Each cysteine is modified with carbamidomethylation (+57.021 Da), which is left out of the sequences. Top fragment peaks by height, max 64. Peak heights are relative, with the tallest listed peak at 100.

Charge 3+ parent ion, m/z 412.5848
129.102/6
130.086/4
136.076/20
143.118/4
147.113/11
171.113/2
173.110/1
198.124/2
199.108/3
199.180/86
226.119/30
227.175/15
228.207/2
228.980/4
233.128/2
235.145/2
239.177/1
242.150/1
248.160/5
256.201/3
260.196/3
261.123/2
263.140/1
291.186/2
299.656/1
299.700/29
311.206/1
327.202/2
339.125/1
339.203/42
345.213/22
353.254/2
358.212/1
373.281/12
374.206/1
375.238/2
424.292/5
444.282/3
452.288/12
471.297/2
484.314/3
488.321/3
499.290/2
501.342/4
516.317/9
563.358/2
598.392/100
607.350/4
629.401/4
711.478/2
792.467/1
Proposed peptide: K(me)IPYIYVPTK
Confidence: highly likely, 90%
Precursor error: +0.0 ppm
Measured neutral mass: 1234.733 Da
Order not fixed by the main ion series: K1-I2
Explained peaks: 129.102 (y1-H2O), 130.086 (y1-NH3), 136.076 (immonium Y), 147.113 (y1), 173.110 (y3^2+), 228.207 (a2), 239.177 (b2-NH3), 248.160 (y2), 256.201 (b2), 327.202 (y3-H2O), 345.213 (y3), 353.254 (b3), 374.206 (int IPY), 444.282 (y4), 488.321 (a4), 499.290 (b4-NH3), 516.317 (b4), 607.350 (y5), 629.401 (b5), 792.467 (b6)

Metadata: The sample: organism: Metallosphaera javensis and Candidatus Micrarchaeota ARM-1; material: whole cells; treatment: co-culture with symbiont ARM-1. The protease used was trypsin. Precursors were fragmented using HCD; instrument: Orbitrap Exploris 480.